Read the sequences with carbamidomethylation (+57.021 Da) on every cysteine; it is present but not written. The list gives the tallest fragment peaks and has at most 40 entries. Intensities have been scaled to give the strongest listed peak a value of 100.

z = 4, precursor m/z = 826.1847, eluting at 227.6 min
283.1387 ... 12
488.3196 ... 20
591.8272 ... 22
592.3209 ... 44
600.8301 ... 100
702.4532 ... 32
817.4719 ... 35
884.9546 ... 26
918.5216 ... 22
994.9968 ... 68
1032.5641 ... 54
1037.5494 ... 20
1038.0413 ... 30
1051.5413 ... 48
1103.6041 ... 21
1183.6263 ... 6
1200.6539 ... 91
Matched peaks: y4 488.32; y6 702.45; y7 817.47; y8 918.52; y9 1032.56; y10 1103.60; y11 1200.65; y11^2 600.83; b17^2 884.95; b19^2 995.00; b20^2 1051.54; y11-NH3 1183.63; y11-H2O^2 591.83; y11-NH3^2 592.32; PAN internal 283.14
Ranking:
* NALDKLEGFASLHGPAFYGLPANTDTITLVR 0.90
Formula: C150H233N39O45; Calculated mass: 3300.7143 Da; Mass error: -1.4 ppm; Cleavages seen: 9 of 30; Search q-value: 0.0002; Protein match: Dihydroorotase (pyrC, Q88NW7); Observed mass: 3300.710 Da

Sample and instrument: Sample from Pseudomonas putida KT2440. Conditions of this sample: strain: PaW85 (KT2440 isogenic); material: whole cells; genotype: wild type; medium: M9 glucose + casamino acids; time: mid-log phase. Cleaved with trypsin. Analysis was carried out on LTQ Orbitrap XL.